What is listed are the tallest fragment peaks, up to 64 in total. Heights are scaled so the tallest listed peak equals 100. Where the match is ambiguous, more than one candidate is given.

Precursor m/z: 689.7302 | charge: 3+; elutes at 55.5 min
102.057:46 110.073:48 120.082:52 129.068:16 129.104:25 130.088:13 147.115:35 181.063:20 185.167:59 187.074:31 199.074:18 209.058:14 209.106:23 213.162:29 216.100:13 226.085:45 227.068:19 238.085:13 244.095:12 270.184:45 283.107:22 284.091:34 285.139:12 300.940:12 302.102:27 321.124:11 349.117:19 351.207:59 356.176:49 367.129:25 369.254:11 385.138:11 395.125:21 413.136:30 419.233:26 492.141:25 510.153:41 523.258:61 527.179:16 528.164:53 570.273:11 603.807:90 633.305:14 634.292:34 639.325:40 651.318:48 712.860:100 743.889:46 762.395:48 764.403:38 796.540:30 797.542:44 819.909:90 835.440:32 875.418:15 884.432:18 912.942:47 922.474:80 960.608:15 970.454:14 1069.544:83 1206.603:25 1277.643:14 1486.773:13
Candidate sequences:
* VIGVLVPTTHTNFADEIIK (90%)
Mods: none | Formula: C95H155N23O28 | Calculated mass: 2066.1412 Da | Precursor error: +13.3 ppm | Backbone bonds with an ion: 5 of 18 | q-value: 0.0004 | Neutral mass: 2066.169 Da | Stretches of unproven order: V1-I2, L5-V6, P7-I18
Labelled peaks: 147.115 = y1 | 1486.773 = y13 | 743.889 = y13²⁺ | 213.162 = b2 | 270.184 = b3 | 369.254 = b4 | 129.104 = y1-H2O | 130.088 = y1-NH3 | 185.167 = a2 | 102.057 = imm E | 110.073 = imm H | 120.082 = imm F
Looks chimeric with: ENGEDVFAHFSAIQGDGFK [z=3] - 244.095 = b2 | 351.207 = y3 | 523.258 = y5 | 651.318 = y6 | 764.403 = y7 | 835.440 = y8 | 922.474 = y9 | 1069.544 = y10 | 1206.603 = y11 | 1277.643 = y12

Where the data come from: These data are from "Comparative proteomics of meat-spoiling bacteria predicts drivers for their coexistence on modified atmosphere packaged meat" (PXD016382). Peptides were produced with trypsin as the protease. Instrument = Q Exactive HF-X; fragmentation = HCD.